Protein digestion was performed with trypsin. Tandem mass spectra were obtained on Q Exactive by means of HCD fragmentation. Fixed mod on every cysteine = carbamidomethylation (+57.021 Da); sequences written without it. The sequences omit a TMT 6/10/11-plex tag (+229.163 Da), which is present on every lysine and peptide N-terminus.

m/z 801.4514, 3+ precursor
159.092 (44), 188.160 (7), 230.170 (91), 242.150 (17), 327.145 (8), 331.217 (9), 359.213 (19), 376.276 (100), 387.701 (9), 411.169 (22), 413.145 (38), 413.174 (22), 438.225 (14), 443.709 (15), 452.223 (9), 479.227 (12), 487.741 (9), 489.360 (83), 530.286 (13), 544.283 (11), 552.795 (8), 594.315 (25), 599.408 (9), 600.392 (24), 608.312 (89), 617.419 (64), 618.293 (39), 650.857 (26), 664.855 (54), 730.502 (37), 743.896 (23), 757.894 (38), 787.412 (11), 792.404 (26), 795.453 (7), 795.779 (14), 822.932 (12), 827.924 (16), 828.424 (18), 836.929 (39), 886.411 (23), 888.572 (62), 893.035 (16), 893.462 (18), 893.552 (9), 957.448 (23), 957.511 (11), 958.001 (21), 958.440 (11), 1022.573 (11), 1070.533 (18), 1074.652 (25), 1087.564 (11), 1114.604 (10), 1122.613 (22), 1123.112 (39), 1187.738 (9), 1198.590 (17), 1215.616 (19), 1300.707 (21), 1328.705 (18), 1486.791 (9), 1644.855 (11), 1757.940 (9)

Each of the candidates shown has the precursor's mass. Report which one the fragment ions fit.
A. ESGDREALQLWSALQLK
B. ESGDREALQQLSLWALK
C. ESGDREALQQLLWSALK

(A)

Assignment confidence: 99%
Peak annotations: 376.276 is y1+, 230.170 is tag ion, 608.312 is b9++, 489.360 is y2+, 617.419 is y3+, 888.572 is y6+, 664.855 is b10++, 159.092 is imm W, 618.293 is b4+, 836.929 is b13++, 757.894 is b11++, 730.502 is y4+, 792.404 is b12-H2O++, 1074.652 is y7+, 600.392 is y3-NH3+, 957.448 is b7-NH3+, 886.411 is b6-NH3+, 1300.707 is a10+, 1215.616 is b9+, 359.213 is b1+, 1328.705 is b10+, 828.424 is b13-H2O++ isotope, 1070.533 is b8-NH3+, 1198.590 is b9-NH3+, 242.150 is int(LQ), 893.035 is y13++, 827.924 is b13-H2O++, 443.709 is b6-NH3++, 795.779 is parent-NH3+++, 479.227 is b7-NH3++, 1087.564 is b8+, 1022.573 is y16++, 544.283 is b8++, 1187.738 is y8+, 387.701 is b5++, 331.217 is a1+, 487.741 is b7++, 452.223 is b6++, 599.408 is y3-H2O+, 795.453 is parent-H2O+++